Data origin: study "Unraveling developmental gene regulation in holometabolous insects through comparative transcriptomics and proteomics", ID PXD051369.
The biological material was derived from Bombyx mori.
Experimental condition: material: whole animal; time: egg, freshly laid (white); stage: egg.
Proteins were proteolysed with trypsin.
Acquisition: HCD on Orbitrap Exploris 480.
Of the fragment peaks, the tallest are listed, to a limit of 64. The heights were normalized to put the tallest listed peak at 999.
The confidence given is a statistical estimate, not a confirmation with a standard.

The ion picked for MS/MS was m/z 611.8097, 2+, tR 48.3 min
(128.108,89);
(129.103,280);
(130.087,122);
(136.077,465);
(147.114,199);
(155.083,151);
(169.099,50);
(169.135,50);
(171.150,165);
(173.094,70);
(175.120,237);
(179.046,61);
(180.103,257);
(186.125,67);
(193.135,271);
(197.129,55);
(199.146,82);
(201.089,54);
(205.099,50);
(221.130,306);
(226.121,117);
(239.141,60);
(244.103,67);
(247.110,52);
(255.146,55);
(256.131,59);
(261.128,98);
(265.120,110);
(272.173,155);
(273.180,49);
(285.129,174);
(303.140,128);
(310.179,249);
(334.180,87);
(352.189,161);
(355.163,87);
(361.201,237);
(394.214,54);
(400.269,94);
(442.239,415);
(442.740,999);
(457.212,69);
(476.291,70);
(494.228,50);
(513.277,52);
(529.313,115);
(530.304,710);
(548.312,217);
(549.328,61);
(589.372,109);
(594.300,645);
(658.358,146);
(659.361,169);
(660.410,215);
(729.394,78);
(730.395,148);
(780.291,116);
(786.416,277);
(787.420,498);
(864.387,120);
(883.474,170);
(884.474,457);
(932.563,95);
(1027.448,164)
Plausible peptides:
#1 (-17.03)-QDLPGAEEKPR, probability 0.99
PTMs: cyclisation to pyroglutamate on the N-terminus
Error: +4.8 ppm
Intensity explained: 16%
Bond coverage: 8 of 10
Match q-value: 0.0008
Taxon: Bombyx mori
Observed mass: 1221.605 Da
Stretches of unproven order: Q1-L3
Ions assigned:
(128.108,89) (unknown);
(129.103,280) (unknown);
(130.087,122) (unknown);
(136.077,465) (unknown);
(147.114,199) (unknown);
(155.083,151) (unknown);
(169.099,50) (unknown);
(169.135,50) (unknown);
(171.150,165) (unknown);
(173.094,70) (unknown);
(175.120,237) (y1);
(179.046,61) (unknown);
(180.103,257) (unknown);
(186.125,67) (unknown);
(193.135,271) (unknown);
(197.129,55) (unknown);
(199.146,82) (unknown);
(201.089,54) (unknown);
(205.099,50) (unknown);
(221.130,306) (unknown);
(226.121,117) (unknown);
(239.141,60) (unknown);
(244.103,67) (unknown);
(247.110,52) (unknown);
(255.146,55) (y2-NH3);
(256.131,59) (unknown);
(261.128,98) (unknown);
(265.120,110) (unknown);
(272.173,155) (y2);
(273.180,49) (unknown);
(285.129,174) (unknown);
(303.140,128) (unknown);
(310.179,249) (unknown);
(334.180,87) (unknown);
(352.189,161) (unknown);
(355.163,87) (unknown);
(361.201,237) (unknown);
(394.214,54) (unknown);
(400.269,94) (y3);
(442.239,415) (y8^2+);
(442.740,999) (unknown);
(457.212,69) (unknown);
(476.291,70) (unknown);
(494.228,50) (b5);
(513.277,52) (unknown);
(529.313,115) (y4);
(530.304,710) (unknown);
(548.312,217) (unknown);
(549.328,61) (unknown);
(589.372,109) (unknown);
(594.300,645) (unknown);
(658.358,146) (y5);
(659.361,169) (unknown);
(660.410,215) (unknown);
(729.394,78) (y6);
(730.395,148) (unknown);
(780.291,116) (unknown);
(786.416,277) (y7);
(787.420,498) (unknown);
(864.387,120) (unknown);
(883.474,170) (y8);
(884.474,457) (unknown);
(932.563,95) (unknown);
(1027.448,164) (unknown)